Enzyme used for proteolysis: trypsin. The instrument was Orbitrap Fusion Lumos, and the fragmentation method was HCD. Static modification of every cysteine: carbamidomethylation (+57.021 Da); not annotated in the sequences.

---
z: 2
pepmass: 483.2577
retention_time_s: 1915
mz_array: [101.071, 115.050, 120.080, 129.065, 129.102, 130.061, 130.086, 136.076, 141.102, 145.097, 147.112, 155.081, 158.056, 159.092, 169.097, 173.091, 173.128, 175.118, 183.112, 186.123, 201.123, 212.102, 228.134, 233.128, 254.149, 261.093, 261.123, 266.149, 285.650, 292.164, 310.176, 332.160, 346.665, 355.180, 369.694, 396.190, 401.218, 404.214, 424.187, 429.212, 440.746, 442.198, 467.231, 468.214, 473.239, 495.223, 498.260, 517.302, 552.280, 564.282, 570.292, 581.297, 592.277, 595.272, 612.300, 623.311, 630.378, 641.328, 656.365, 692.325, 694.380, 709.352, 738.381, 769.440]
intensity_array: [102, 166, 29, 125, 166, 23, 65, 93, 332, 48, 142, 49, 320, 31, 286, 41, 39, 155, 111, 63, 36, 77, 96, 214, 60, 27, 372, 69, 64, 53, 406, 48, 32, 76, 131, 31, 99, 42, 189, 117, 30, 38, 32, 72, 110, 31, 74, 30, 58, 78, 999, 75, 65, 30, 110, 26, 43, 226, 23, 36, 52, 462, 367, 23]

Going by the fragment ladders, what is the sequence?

Taking the precursor at m/z 483.2577 with its charge of 2+, we get a neutral mass of 964.501 Da.

y series from the C-terminal end, starting value H2O + H+ (19.018):
y1 147.112: +128.094 = K
y2 310.176: +163.064 = Y
y3 473.239: +163.063 = Y
y4 570.292: +97.053 = P
y5 641.328: +71.036 = A
y6 738.381: +97.053 = P
Delta mass, final y ion to intact peptide (MH+): 227.13 = maybe A + R, or L/I + N, or Q + V; order not shown

b series | from N-terminus | start H+ (1.007):
b(n) 129.065: +128.058 = maybe Q, or A + G; order not shown
b(n) 228.134: +99.069 = V

Result: <gap 128.058>VPAPYYK, incomplete where a mass is shown.

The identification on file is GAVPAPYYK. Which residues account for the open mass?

Gap 128.058 -> GA (128.059)
Calculated mass 964.502 Da; observed 964.501 Da.

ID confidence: confident, 99%
Identified fragments: 101.07 (a2), 129.07 (b2), 129.10 (y1-H2O), 130.09 (y1-NH3), 136.08 (immonium Y), 147.11 (y1), 228.13 (b3), 266.15 (PAP internal), 285.65 (y4++), 292.16 (y2-H2O), 310.18 (y2), 332.16 (APY internal), 369.69 (y6++), 424.19 (PYY internal), 429.21 (PAPY internal), 473.24 (y3), 495.22 (APYY internal), 552.28 (y4-H2O), 570.29 (y4), 592.28 (PAPYY internal), 641.33 (y5), 738.38 (y6)